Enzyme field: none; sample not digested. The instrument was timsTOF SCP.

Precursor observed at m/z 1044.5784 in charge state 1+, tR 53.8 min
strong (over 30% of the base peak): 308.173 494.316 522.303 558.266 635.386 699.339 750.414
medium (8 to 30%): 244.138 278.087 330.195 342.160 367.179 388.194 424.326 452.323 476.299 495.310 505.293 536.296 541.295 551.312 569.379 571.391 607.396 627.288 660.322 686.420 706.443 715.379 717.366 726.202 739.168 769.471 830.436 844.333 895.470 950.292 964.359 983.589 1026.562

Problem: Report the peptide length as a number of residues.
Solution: Residues: 9.

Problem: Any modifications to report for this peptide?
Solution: No, none.

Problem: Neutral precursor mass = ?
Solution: 1043.571 Da, calculated as (m/z − 1.00728) × 1.

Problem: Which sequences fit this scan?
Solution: TLLGHLDYI
ID confidence: 0.99

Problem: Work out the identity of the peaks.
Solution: b5 at 522.303; b7 at 750.414; b6 at 635.386; y6-H2O at 699.339; internal LGH at 308.173; y6 at 717.366; a6 at 607.396; b8-H2O at 895.470; precursor-H2O at 1026.562; y7 at 830.436

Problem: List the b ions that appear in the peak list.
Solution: b5, b6 and b7.